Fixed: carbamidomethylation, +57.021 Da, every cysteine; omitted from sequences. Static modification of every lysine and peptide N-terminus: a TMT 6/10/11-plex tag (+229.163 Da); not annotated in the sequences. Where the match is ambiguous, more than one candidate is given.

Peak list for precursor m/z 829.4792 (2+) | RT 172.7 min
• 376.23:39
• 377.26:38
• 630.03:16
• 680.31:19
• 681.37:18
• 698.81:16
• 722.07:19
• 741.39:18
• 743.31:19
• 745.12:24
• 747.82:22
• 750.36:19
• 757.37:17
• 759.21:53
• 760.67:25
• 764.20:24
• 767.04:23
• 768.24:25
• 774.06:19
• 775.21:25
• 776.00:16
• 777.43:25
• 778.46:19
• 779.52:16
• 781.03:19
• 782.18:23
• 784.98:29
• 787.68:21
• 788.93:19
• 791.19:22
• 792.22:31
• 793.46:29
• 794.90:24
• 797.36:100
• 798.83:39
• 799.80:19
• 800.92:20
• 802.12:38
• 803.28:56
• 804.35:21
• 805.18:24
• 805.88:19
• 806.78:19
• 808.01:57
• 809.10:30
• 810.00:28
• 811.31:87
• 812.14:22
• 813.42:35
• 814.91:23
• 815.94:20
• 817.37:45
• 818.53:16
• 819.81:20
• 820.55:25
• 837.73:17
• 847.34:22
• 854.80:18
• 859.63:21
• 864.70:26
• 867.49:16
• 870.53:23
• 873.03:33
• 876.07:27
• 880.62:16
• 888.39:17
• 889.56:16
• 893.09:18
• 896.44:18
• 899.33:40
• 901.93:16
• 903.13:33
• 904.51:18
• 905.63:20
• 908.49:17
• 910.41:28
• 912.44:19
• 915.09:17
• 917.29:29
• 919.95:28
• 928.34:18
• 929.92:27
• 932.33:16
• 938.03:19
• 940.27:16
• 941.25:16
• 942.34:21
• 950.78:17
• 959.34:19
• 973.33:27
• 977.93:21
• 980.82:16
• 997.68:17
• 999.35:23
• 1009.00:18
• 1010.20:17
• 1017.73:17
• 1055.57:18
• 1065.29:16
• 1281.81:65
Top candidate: FPWVAFFASK
Conf.: 0.85
Mods: only the fixed ones
Chemical formula: C79[13C]8H122N14[15N]2O16
Bond coverage: 3 of 9
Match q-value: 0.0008
Stretches of unproven order: P2-V4, A5-S9
Marked peaks:
y1	376.23
b4-H2O	741.39
b4	759.21
precursor-H2O 2+	820.55
y6	899.33
y9	1281.81

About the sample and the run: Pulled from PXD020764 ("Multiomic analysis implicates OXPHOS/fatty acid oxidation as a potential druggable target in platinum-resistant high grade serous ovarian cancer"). The sample material stems from Homo sapiens. Sample conditions: material: cells; health: high grade serous ovarian cancer; extract: acetyl-lysine peptide enrichment (acetylome); multiplexed conditions: cell line pairs (platinum-sensitive and resistant), carboplatin 8 h, 24 h or vehicle, plus bridge channel. Proteins were subjected to digestion with trypsin. How were the spectra acquired? On Orbitrap Fusion, using CID. MS2 resolution: low (0.5 m/z tolerance).